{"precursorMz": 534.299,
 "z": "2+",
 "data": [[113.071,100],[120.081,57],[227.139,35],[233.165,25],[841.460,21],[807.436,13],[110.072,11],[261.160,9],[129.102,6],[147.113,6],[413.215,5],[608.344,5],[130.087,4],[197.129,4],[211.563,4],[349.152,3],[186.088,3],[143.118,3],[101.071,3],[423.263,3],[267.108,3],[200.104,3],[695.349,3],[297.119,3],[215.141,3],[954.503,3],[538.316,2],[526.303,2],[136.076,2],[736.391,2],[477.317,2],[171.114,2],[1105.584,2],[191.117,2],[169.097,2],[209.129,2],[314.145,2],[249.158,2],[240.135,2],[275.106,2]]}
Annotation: {"147.113": "y(1) +K", "423.263": "y(3) +YI", "608.344": "y(5) +GQ", "807.436": "y(7) +AQ", "954.503": "y(8) +F", "261.160": "b(2) +LF", "129.102": "y(1)-H2O", "130.087": "y(1)-NH3", "233.165": "a(2)", "314.145": "int(QGQ)", "349.152": "int(GQY)", "101.071": "imm. Q", "120.081": "imm. F", "136.076": "imm. Y"}
Ranked matches:
- LFAQGQYIK (0.99)
Modified residues: none
Elemental formula: C51H78N12O13
Monoisotopic mass: 1066.5811 Da
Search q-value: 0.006
From protein: Porin (H16_A1004, Q0KCX5)
Position in protein: 257-265
Protein's organism: Cupriavidus necator
Measured neutral mass: 1066.583 Da

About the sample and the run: Source species: Cupriavidus necator H16. Recorded for this sample: strain: Re2058/pCB113 (derived from H16); material: promoter pull-down eluate from crude protein extract; medium: mineral salts medium with canola oil and urea; treatment: promoter DNA pull-down. Protease used: trypsin. Spectrometer: Q Exactive HF. Processing: isotope clusters collapsed and converted to charge 1; other peaks left as measured.